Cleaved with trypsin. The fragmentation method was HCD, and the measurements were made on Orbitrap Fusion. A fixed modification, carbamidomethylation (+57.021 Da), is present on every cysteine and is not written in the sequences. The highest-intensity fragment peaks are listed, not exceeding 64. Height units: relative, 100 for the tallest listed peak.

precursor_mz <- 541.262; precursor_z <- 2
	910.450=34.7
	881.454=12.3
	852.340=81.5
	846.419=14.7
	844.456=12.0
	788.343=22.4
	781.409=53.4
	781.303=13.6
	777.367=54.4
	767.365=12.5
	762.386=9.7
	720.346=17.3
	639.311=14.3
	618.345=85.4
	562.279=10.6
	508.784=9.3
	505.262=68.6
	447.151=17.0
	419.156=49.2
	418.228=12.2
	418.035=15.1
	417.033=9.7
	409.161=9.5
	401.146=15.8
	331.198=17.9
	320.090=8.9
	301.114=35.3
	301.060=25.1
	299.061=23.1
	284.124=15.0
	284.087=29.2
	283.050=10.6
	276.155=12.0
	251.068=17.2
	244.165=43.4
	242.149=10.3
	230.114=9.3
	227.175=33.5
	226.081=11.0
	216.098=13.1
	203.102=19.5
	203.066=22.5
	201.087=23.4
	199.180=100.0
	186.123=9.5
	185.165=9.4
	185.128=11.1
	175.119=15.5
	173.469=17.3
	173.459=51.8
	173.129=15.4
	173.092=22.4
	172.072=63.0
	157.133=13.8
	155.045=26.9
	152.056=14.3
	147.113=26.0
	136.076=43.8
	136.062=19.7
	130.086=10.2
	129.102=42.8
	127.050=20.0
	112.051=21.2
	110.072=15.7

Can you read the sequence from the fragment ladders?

The precursor appears at m/z 541.262 with charge 2+; its neutral mass is 1080.509 Da.

Reading from the C-terminal end, the y series starts at water plus a proton (19.018):
y1 147.113: +128.095 = K
y2 244.165: +97.052 = P
y3 331.198: +87.033 = S
y4 418.228: +87.030 = S
y5 505.262: +87.034 = S
y6 618.345: +113.083 = L/I
y7 781.409: +163.064 = Y
y8 910.450: +129.041 = E
What remains between the final y ion and the whole peptide (MH+)? 171.07 = a gap consistent with G + N

The b series is read from the N-terminus and starts from a proton (1.007):
b2 172.072: +171.065 = a gap consistent with G + N
b3 301.114: +129.042 = E

Combined: [171.065]EYLSSSPK. These steps give only the mass of each gap. Mass does not tell L from I, so L stands for either.

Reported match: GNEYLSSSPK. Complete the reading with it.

- GN: calculated 171.064, observed 171.065
The peptide's calculated mass is 1080.509 Da.

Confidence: 0.99
Annotation:
- y1, 147.11
- y2, 244.17
- y3, 331.20
- y4, 418.23
- y5, 505.26
- y6, 618.35
- y7, 781.41
- y8, 910.45
- b2, 172.07
- b3, 301.11
- y1-H2O, 129.10
- y1-NH3, 130.09
- b2-NH3, 155.05
- b3-NH3, 284.09
- b4-NH3, 447.15
- imm(Y), 136.08